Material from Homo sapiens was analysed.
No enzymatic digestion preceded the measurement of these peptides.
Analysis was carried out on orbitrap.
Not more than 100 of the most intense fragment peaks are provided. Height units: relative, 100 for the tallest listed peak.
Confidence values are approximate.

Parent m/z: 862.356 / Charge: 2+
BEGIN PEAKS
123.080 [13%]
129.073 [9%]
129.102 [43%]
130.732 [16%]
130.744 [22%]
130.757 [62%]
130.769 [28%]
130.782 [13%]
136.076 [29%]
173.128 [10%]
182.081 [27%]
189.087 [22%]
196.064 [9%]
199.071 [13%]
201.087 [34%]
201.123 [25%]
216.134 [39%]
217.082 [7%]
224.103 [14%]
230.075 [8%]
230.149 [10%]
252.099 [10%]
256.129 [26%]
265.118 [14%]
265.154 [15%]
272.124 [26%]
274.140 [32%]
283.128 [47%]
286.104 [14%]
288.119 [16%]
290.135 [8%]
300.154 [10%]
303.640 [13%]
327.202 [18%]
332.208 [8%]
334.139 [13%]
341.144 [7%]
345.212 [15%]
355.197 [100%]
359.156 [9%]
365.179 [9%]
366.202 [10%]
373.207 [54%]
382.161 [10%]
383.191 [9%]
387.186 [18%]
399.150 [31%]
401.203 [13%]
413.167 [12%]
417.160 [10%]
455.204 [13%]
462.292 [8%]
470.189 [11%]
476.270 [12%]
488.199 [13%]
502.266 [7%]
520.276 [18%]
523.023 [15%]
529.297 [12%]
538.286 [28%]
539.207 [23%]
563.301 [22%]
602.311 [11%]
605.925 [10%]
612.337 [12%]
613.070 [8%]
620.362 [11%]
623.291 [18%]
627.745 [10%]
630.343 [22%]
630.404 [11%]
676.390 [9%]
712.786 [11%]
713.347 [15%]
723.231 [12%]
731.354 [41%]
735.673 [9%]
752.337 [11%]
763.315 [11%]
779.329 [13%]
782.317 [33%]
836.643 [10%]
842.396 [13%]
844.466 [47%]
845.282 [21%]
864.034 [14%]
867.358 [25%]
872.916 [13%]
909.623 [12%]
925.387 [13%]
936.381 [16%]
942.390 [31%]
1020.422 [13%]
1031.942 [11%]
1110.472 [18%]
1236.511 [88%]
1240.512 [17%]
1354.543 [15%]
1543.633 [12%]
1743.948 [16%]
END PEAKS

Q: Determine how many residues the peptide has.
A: Peptide length = 16 residues.

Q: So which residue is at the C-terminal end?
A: Tyrosine, i.e. Y.

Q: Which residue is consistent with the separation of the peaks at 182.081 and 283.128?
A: Subtraction gives 101.047, which matches the residue mass of threonine (T) (101.048).

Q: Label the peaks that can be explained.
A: 136.076 is immonium Y; 182.081 is y1; 189.087 is a2; 199.071 is b2-H2O; 217.082 is b2; 265.118 is y2-H2O; 272.124 is int AEA; 283.128 is y2; 288.119 is b3; 359.156 is int SAEA; 399.150 is b4-H2O; 413.167 is int PAED; 417.160 is b4; 455.204 is int PGHY; 470.189 is b5-H2O; 488.199 is b5; 623.291 is int PGHYPA; 779.329 is b8; 782.317 is y7; 942.390 is b9; 1110.472 is b11; 1236.511 is y11; 1354.543 is b13

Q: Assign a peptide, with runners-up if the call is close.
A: ESAEAPGHYPAEDSTY (confidence 99%)

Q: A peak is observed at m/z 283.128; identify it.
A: What appears at m/z 283.128 is y2, namely the last 2 residues (TY), charge 1+.